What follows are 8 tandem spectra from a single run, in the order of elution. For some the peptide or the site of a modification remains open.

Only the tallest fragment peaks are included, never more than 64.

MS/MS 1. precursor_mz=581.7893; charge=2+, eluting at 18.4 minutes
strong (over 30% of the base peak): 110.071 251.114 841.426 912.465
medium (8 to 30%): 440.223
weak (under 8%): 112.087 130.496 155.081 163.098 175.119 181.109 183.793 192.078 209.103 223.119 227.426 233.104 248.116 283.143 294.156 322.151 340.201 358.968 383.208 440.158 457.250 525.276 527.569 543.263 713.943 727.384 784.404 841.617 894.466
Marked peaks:
H immonium 110.071
b2 251.114
y11 841.426
y12 912.465
y5-17 440.223
y10 784.404
y1 175.119
int HA 209.103
int HA-28 181.109
a2 223.119
y5 457.250
y4-17 383.208
b2-18 233.104
R-17 immonium 112.087
b3 322.151
int GP 155.081
y9 727.384
int GPAG 283.143
a3 294.156
Putative IDs:
#1 (+42.01)-AHAGGGGGVGPAGR (very likely, 90%)
Modifications: acetylation on the N-terminus | Cleavages seen: 6 of 13 | Neutral mass: 1161.564 Da

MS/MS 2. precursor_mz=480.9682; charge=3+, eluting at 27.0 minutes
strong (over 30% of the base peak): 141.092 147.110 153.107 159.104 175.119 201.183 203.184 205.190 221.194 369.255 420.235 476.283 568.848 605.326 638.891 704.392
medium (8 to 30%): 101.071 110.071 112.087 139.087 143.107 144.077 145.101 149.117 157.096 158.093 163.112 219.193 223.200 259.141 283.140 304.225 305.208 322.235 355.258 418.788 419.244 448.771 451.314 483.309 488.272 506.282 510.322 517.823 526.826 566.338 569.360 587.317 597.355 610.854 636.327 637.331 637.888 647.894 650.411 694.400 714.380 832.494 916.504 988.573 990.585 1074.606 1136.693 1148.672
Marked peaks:
y1 175.119
b1^2 369.255
y4 476.283
y6 704.392
y5 605.326
b3^2 483.309
intact tag 305.208
y2-17 259.141
b4^2 526.826
y1-17 158.093
b4-18^2 517.823
b2^2 418.788
R-17 immonium 112.087
y5-18 587.317
Putative IDs:
#1 (+304.21)-K(+304.21)VESLTR (likely, 75%)
#2 none of these (long shot, 25%)
Neutral mass: 1439.883 Da

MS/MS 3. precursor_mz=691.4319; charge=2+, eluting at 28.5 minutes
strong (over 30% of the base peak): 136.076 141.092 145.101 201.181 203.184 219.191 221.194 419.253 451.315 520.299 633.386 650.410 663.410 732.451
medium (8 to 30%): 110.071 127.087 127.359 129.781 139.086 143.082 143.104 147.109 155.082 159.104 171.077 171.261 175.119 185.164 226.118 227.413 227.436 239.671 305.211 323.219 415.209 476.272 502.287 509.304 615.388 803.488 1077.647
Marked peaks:
b3 633.386
b1 419.253
y1 451.315
b4 732.451
y3 650.410
b2 520.299
b5 803.488
b2-18 502.287
intact tag 305.211
Putative IDs:
#1 (+304.21)-NTLVAQK(+304.21) (likely, 80%)
#2 none of these (long shot, 20%)
Neutral mass: 1380.849 Da

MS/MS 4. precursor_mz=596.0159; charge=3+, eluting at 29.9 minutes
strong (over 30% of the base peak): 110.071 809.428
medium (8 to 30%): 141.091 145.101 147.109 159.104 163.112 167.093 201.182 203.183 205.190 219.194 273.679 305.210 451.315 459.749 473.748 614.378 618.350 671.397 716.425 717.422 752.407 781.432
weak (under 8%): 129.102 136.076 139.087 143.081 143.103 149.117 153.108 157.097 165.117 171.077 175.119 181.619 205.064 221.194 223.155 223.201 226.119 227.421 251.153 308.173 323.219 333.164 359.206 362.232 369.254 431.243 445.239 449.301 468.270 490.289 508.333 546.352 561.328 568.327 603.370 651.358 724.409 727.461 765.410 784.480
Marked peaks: nothing assigned
Putative IDs: no reliable match
Neutral mass: 1785.026 Da

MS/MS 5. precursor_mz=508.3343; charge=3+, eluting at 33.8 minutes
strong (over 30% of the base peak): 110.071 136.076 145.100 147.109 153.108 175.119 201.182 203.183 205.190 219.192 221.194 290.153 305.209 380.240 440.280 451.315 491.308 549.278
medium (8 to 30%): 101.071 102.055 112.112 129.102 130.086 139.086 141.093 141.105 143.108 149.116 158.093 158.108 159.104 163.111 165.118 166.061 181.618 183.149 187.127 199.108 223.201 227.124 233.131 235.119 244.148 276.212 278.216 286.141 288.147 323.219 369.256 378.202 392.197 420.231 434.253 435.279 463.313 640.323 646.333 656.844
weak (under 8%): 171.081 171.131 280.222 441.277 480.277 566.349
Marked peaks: nothing assigned
Putative IDs: unknown
Neutral mass: 1521.981 Da

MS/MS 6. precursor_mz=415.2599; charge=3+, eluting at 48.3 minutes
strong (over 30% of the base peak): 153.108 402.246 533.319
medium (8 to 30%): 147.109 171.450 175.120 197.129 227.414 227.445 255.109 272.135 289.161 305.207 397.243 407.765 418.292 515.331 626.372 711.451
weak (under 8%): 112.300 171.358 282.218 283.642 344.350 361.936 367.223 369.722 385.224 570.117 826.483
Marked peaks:
y3 402.246
b2 533.319
y1 175.120
y2-17 272.135
y6 711.451
y2 289.161
b1 418.292
y3-17 385.224
y7 826.483
Putative IDs:
#1 (+304.21)-LDLVPINR (likely, 75%)
#2 none of these (long shot, 25%)
Neutral mass: 1242.758 Da

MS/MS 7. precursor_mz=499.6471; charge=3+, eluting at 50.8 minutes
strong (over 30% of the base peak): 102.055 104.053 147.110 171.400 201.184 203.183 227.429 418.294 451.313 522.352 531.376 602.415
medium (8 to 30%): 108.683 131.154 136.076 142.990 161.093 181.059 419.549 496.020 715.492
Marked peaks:
b1 418.294
y1 451.313
b2 531.376
b3 602.415
M immonium 104.053
E immonium 102.055
y2 522.352
b4 715.492
Putative IDs:
#1 (+304.21)-LIALEMAK(+304.21) (very likely, 95%)
Modifications: an iTRAQ 8-plex tag on the N-terminus and an iTRAQ 8-plex tag on K8 | Cleavages seen: 6 of 7 | Neutral mass: 1495.919 Da

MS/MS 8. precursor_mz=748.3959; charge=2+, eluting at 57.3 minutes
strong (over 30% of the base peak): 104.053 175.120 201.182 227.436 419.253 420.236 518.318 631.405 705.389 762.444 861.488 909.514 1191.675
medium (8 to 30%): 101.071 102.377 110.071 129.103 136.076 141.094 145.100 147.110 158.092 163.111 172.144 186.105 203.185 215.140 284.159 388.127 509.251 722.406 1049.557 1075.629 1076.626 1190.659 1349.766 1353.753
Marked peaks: nothing assigned
Putative IDs: no reliable match
Neutral mass: 1494.777 Da

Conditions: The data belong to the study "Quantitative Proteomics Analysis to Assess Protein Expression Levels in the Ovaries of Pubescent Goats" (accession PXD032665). Sample organism: Capra hircus. Experimental condition: strain: Anhui white goat; material: ovary; itraq mix: prepubertal and pubertal ovaries. Enzymatic digestion was performed using trypsin. Data were collected on Q Exactive HF.